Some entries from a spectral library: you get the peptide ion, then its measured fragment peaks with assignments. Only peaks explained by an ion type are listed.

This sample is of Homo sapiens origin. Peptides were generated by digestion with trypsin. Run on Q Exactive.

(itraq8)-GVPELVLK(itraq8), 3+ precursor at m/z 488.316
199.108/10 (int. PE-CO)
227.103/26 (int. PE)
305.209/19 (tag ion)
340.187/7 (int. PEL)
362.231/51 (b(1)+)
433.305/30 (a(2)+)
451.315/92 (y(1)+)
461.300/100 (b(2)+)
564.399/47 (y(2)+)
659.399/8 (a(4)+)
663.469/10 (y(3)+)
687.395/73 (b(4)+)
772.485/9 (a(5)+)
800.478/29 (b(5)+)
899.546/5 (b(6)+)
Est. probability: 99%

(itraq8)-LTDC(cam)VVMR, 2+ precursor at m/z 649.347
104.053/9 (imm. M)
112.087/10 (imm. R-NH3)
133.043/9 (imm. C(cam))
158.092/22 (y(1)-NH3+)
175.119/100 (y(1)+)
289.133/14 (y(2)-NH3+)
306.159/9 (y(2)+)
390.298/18 (a(1)+)
418.293/75 (b(1)+)
634.369/16 (b(3)+)
664.326/65 (y(5)+)
779.354/11 (y(6)+)
794.400/13 (b(4)+)
880.408/35 (y(7)+)
893.470/13 (b(5)+)
Est. probability: 99%

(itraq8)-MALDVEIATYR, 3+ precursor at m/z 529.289
102.055/20 (imm. E)
136.076/56 (imm. Y)
157.133/14 (int. AL-CO)
158.092/22 (y(1)-NH3+)
175.119/70 (y(1)+)
185.128/10 (int. AL)
201.123/9 (int. LD-CO)
229.118/19 (int. LD)
305.209/34 (tag ion)
321.155/20 (y(2)-NH3+)
338.181/19 (y(2)+)
408.255/9 (a(1)+)
436.250/74 (b(1)+)
439.228/21 (y(3)+)
479.292/10 (a(2)+)
507.287/66 (b(2)+)
510.267/66 (y(4)+)
620.378/13 (b(3)+)
623.351/52 (y(5)+)
734.383/12 (y(6)-H2O+)
735.398/100 (b(4)+)
752.393/38 (y(6)+)
834.462/14 (b(5)+)
851.474/12 (y(7)+)
963.505/13 (b(6)+)
966.485/11 (y(8)+)
Est. probability: 99%